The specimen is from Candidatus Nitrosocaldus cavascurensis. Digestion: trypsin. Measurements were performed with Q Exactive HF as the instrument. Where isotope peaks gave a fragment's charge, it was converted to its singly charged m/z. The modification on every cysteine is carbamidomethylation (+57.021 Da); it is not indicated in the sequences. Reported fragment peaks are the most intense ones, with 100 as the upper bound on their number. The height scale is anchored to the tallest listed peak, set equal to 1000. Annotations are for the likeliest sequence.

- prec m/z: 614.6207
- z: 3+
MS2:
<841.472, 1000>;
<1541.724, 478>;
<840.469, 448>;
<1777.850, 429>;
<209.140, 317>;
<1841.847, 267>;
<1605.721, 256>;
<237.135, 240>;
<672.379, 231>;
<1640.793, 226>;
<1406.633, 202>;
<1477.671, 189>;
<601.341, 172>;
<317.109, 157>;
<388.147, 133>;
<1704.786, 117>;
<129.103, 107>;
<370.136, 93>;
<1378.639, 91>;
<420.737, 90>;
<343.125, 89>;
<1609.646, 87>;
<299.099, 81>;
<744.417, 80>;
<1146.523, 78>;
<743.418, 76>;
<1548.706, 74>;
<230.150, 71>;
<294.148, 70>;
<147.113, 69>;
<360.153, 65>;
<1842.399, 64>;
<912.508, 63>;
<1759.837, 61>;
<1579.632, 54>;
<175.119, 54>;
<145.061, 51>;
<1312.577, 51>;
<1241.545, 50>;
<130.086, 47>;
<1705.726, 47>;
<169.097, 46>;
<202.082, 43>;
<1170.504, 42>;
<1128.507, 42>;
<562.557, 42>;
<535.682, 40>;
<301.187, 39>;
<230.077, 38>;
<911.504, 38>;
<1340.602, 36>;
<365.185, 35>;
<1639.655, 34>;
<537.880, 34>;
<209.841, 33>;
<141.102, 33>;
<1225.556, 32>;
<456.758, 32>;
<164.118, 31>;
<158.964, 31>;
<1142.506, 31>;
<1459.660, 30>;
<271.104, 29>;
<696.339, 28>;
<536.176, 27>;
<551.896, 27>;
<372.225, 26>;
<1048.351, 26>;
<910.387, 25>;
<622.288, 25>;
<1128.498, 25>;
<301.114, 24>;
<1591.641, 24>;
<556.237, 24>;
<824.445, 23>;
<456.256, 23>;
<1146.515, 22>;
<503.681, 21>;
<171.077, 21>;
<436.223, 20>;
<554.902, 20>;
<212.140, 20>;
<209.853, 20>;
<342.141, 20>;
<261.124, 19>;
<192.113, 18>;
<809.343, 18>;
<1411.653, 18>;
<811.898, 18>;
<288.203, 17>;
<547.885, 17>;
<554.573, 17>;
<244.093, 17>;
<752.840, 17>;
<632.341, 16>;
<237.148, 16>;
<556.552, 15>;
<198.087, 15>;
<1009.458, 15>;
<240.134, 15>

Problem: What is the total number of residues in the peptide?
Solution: 16 residues long.

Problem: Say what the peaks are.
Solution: 147.113 y1, 294.148 y2, 365.185 y3, 436.223 y4, 696.339 y6, 752.840 y13^2+, 1605.721 y14, 1704.786 y15, 237.135 b2, 1146.515 b10, 622.288 b11^2+, 1406.633 b12, 1477.671 b13, 1548.706 b14, 129.103 y1-H2O, 130.086 y1-NH3, 230.150 y2-CH4SO, 301.187 y3-CH4SO, 372.225 y4-CH4SO, 632.341 y6-CH4SO, 1541.724 y14-CH4SO, 1640.793 y15-CH4SO, 1128.507 b10-H2O, 1225.556 b11-H2O, 1459.660 b13-H2O, 209.140 a2, 1378.639 a12, 1841.847 precursor

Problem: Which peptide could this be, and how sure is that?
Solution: HVTADRYESSPYAAM(ox)K [0.99]